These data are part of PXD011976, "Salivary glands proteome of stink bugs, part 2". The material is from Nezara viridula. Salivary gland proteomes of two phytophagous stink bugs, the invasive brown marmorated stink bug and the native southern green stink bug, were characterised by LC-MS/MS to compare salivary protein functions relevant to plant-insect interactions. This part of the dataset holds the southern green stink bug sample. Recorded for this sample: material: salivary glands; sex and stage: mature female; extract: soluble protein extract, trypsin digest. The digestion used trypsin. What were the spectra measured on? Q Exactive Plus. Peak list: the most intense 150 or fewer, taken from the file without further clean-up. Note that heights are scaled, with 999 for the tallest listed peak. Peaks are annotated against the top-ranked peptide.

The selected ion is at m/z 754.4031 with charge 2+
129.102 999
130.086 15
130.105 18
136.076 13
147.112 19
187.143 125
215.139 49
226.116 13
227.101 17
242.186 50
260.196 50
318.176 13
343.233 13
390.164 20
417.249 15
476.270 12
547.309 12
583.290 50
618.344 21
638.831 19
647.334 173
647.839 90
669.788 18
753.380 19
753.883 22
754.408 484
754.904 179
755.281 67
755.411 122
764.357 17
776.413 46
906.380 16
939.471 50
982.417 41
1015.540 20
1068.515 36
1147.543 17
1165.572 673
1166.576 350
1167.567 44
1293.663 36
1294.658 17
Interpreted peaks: 129.102 y1-H2O, 1165.572 y11, 1166.576 y11+i, 647.334 y12^2, 187.143 a2, 647.839 y12^2+i, 242.186 y2-H2O, 939.471 y9, 260.196 y2, 583.290 y11^2, 215.139 b2, 776.413 y8, 1068.515 y10, 1293.663 y12, 618.344 y6, 390.164 internal PEY, 147.112 y1, 130.105 y1-H2O+i, 227.101 internal PE, 1294.658 y12+i, 130.086 y1-NH3, 136.076 imm(Y), 343.233 b3, 547.309 y5, 476.270 y4
Best candidate: TLKPEYSAAASELK (very strong)
Formula: C67H110N16O23 | Mass error: -0.9 ppm | Share of listed intensity explained: 72% | Protein's organism: Nezara viridula | Order not shown by the fragments: T1-L2, S7-A8, S11-E12